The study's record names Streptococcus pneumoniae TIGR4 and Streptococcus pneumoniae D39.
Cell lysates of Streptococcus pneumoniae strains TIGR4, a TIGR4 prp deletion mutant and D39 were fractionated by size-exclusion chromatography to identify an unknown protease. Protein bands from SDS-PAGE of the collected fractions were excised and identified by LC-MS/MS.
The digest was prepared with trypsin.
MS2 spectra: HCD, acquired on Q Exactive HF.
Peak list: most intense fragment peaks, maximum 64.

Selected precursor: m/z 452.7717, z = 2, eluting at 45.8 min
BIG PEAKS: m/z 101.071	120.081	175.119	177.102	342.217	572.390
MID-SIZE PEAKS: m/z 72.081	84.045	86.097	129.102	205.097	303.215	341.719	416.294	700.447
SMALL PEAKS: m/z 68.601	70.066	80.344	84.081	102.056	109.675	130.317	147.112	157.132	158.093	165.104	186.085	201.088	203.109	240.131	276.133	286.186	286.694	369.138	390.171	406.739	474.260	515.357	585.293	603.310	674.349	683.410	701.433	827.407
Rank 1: GFQGVIKR (0.99)
Modifications: none; Monoisotopic mass: 903.5290 Da; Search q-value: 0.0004; Organism: Streptococcus pneumoniae; Observed mass: 903.529 Da
Peak identities: 72.081 = V immonium; 84.045 = Q-NH3 immonium; 84.081 = K-NH3 immonium; 86.097 = L/I immonium; 101.071 = Q immonium; 120.081 = F immonium; 158.093 = y1-NH3; 175.119 = y1; 177.102 = a2; 205.097 = b2; 276.133 = int(FQ); 286.186 = y2-NH3; 286.694 = y5 2+; 303.215 = y2; 342.217 = y6-NH3 2+; 390.171 = b4; 416.294 = y3; 515.357 = y4; 572.390 = y5; 585.293 = b6-NH3; 683.410 = y6-NH3; 700.447 = y6